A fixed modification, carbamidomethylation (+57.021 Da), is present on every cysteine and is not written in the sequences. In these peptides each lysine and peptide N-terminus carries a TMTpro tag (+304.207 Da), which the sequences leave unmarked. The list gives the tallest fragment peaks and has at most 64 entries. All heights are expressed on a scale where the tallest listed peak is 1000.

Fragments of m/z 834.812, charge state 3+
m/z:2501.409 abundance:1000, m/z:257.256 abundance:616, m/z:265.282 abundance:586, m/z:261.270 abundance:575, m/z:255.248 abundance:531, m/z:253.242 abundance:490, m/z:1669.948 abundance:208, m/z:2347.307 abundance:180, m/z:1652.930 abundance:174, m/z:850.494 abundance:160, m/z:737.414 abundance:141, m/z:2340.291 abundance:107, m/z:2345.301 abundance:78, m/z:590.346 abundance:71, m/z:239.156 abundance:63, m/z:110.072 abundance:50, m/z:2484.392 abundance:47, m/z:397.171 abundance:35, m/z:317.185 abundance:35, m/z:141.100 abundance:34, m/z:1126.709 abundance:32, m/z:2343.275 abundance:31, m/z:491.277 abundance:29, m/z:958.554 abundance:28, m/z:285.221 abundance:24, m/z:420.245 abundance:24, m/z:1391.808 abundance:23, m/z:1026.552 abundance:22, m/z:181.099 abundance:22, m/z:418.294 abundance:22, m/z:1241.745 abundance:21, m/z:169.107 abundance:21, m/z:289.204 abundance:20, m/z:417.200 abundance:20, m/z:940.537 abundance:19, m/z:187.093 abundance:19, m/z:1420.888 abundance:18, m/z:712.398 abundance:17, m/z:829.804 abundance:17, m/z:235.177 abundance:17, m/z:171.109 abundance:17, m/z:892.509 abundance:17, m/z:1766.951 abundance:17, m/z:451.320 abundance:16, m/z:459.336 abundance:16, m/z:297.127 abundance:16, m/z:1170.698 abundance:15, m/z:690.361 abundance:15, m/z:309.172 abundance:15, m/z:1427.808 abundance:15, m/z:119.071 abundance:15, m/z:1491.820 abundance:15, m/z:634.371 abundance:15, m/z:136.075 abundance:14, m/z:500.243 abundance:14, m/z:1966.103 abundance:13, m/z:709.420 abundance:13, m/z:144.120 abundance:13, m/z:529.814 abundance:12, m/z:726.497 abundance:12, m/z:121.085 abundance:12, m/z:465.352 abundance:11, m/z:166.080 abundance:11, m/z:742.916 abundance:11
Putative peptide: DAVFIPAGWDNEKK - 90%
Mods: only the fixed ones | Calculated mass: 2501.4100 Da | Bond coverage: 10 of 13 | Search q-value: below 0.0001 | Order not fixed by the main ion series: P6-A7, N11-K13
Matched peaks: 420.245: b1; 451.320: y1; 491.277: b2; 590.346: b3; 709.420: a4; 737.414: b4; 742.916: y7++; 850.494: b5; 1026.552: b13++; 1126.709: y4; 1241.745: y5; 1427.808: y6; 1652.930: y9

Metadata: The specimen is from Cricetulus griseus. Conditions of this sample: run type: fraction series; strain: CHO-K1 GS; material: cells; extract: tryptic peptides, high pH reversed-phase fraction; fraction: fraction 3. Proteins were subjected to digestion with trypsin. Instrument | timsTOF Pro.